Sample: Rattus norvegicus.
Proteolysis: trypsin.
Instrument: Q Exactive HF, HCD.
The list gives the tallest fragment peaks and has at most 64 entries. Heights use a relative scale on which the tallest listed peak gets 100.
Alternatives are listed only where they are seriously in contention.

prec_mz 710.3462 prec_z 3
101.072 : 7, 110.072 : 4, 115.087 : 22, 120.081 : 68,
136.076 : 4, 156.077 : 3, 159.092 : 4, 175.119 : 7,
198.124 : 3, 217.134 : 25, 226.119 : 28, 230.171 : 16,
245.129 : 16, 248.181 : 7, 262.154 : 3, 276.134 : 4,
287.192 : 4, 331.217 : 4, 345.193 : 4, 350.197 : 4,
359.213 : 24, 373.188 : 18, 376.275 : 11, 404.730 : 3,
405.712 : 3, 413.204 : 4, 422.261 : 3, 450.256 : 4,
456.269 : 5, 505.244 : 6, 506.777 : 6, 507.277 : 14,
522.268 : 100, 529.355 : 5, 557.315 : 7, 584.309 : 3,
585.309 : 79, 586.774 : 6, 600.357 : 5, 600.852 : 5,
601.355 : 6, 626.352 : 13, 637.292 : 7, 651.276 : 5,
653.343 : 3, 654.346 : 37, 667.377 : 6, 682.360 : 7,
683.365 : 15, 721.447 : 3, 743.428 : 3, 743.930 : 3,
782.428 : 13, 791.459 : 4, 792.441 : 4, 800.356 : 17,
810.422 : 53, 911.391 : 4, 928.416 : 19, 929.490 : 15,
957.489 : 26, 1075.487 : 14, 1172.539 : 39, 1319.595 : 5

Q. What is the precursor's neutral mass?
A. 2128.017 Da, calculated as (m/z − 1.00728) × 3.

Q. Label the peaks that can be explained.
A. y1 +R 175.12, y4 +PSY 522.27, y5 +D 637.29, y6 +Y 800.36, y7 +Q 928.42, y8 +F 1075.49, y9 +P 1172.54, y9²⁺ 586.77, b1 +[TMT6plex]-E 359.21, b2 +P 456.27, b3 +E 585.31, b4 +P 682.36, b5 +Q 810.42, b6 +F 957.49, y4-NH3 505.24, y7-NH3 911.39, a1 331.22, a3 557.32, a5 782.43, a6 929.49, internal-PQ-CO 198.12, internal-FP-CO 217.13, internal-PQ 226.12, internal-FP 245.13, internal-QF 276.13, internal-PQF 373.19, internal-PFQYD 651.28, imm Q 101.07, imm F 120.08, imm Y 136.08, tag ion 230.17

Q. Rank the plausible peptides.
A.
1. [TMT6plex]-EPEPQFPFQYDPSYR: 99%